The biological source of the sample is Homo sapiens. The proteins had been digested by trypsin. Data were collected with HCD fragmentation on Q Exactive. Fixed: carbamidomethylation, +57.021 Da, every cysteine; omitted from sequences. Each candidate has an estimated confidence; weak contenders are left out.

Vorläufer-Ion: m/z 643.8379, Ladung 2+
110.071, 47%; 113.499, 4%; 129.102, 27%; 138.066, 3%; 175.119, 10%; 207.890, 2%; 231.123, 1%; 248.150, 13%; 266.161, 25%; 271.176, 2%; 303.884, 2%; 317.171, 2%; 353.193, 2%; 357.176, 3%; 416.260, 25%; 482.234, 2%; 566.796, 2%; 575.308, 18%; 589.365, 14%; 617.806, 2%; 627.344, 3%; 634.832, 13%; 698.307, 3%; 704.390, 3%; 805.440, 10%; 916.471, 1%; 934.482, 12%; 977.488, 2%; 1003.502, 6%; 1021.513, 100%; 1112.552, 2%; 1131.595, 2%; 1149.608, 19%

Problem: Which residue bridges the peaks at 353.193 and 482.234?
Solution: The match is glutamate (E): gap 129.041, residue mass 129.043.

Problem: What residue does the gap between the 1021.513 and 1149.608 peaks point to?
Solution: Difference 128.095, in line with lysine (K) (residue mass 128.095).

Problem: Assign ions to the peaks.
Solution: 110.07 H immonium, 175.12 y1, 248.15 b2-H2O, 266.16 b2, 271.18 y2-NH3, 353.19 b3, 482.23 b4, 566.80 y10-NH3 2+, 575.31 y10 2+, 589.37 y5, 634.83 prec-H2O 2+, 698.31 b6, 704.39 y6, 805.44 y7, 916.47 y8-H2O, 934.48 y8, 1003.50 y9-H2O, 1021.51 y9, 1112.55 b10, 1131.60 y10-H2O, 1149.61 y10

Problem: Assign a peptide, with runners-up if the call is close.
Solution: {"HKSETDTSLIR": "99%"}

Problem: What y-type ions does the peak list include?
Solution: y1, y5, y6, y7, y8, y9 and y10.

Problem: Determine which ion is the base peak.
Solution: mz=1021.513; ion=y9; description=the last 9 residues (SETDTSLIR), charge 1+

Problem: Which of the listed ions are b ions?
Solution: b2, b3, b4, b6 and b10.

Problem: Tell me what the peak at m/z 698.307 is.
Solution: m/z 698.307, ion b6, the first 6 residues (HKSETD), charge 1+.